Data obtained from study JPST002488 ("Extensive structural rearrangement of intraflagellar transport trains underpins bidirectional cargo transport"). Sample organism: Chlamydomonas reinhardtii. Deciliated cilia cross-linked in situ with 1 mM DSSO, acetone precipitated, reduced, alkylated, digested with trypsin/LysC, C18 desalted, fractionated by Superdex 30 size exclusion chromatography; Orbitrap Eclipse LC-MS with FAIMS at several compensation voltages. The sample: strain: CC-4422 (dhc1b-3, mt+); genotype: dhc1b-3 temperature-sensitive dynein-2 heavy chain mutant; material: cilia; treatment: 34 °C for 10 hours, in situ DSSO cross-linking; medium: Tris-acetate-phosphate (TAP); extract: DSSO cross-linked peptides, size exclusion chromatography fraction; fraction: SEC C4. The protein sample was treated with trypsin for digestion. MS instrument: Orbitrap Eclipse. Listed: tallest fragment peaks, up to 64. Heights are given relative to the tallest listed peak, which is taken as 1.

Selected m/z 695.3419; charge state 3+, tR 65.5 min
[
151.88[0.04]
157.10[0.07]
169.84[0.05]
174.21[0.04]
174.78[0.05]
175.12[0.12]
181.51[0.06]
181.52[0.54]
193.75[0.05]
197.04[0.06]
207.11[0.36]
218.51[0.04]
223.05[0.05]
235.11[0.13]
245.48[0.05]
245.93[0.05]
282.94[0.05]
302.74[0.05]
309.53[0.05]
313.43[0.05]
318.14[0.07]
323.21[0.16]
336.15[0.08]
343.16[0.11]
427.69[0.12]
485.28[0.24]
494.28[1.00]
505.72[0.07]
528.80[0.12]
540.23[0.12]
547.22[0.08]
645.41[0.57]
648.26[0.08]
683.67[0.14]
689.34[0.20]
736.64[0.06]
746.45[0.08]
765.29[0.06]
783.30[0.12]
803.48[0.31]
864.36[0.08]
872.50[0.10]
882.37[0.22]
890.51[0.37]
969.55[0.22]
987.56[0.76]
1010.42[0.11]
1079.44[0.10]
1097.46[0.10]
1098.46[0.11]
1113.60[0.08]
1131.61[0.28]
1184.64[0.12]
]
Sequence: SFTAM[+15.9949]DNVAGSPSGTPLFIR
Certainty: 0.99
Formula: C91H142N24O30S | Calculated mass: 2083.0044 Da | Matched intensity: 76% | Cleavages seen: 12 of 19 | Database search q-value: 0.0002 | Source protein: Fibrocystin-L (CHLRE_07g340450v5, A0A2K3DKH4) | Measured neutral mass: 2083.004 Da | Order taken from the database: S1-F2, A4-N7, P16-I19
Annotation:
mz,ion
175.12,y(1)+
207.11,a(2)+
235.11,b(2)+
318.14,b(3)-H2O+
323.21,y(5)++
336.15,b(3)+
343.16,int PSGT
485.28,y(9)-H2O++
494.28,y(9)++
528.80,y(10)-H2O++
645.41,y(5)+
689.34,prec-H2O+++
746.45,y(6)+
765.29,b(7)-H2O+
783.30,b(7)+
803.48,y(7)+
864.36,b(8)-H2O+
872.50,y(8)-H2O+
882.37,b(8)+
890.51,y(8)+
969.55,y(9)-H2O+
987.56,y(9)+
1010.42,b(10)+
1079.44,b(11)-H2O+
1097.46,b(11)+
1098.46,b(11)+ M+1
1113.60,y(11)-H2O+
1131.61,y(11)+
1184.64,y(12)-H2O+